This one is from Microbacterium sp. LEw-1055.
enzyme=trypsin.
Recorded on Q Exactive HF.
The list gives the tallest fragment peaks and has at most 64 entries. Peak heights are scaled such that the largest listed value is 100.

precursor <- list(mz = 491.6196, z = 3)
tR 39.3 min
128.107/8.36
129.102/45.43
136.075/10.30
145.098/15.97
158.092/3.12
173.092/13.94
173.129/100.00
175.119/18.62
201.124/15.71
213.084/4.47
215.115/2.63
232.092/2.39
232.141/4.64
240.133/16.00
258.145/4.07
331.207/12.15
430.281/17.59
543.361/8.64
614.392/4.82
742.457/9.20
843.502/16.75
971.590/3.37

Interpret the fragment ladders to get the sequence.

Taking the precursor at m/z 491.6196 with its charge of 3+, we get a neutral mass of 1471.837 Da.

We read the y series from the C-terminus, starting from water plus a proton (19.018):
y1 175.119: +156.101 = R
y2 232.141: +57.022 = G
y3 331.207: +99.066 = V
y4 430.281: +99.074 = V
y5 543.361: +113.080 = L/I
y6 614.392: +71.031 = A
y7 742.457: +128.065 = Q
y8 843.502: +101.045 = T
y9 971.590: +128.088 = K
Difference between MH+ and the last y ion: 501.25 = residues not identified by this step

Combined: [501.25]KTQALVVGR. These steps give only the mass of each gap. Each L may be isoleucine.

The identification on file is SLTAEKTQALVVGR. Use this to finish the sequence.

SLTAE accounts for the 501.25 gap (calc. 501.243).
The whole peptide comes to 1471.836 Da, against 1471.837 measured.

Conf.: very high, 99%
Assigned peaks:
m/z 145.098: internal TA-CO
m/z 158.092: y1-NH3
m/z 173.092: internal TA
m/z 173.129: a2
m/z 175.119: y1
m/z 201.124: b2
m/z 215.115: y2-NH3
m/z 232.141: y2
m/z 240.133: internal EK-H2O
m/z 258.145: internal EK
m/z 331.207: y3
m/z 430.281: y4
m/z 543.361: y5
m/z 614.392: y6
m/z 742.457: y7
m/z 843.502: y8
m/z 971.590: y9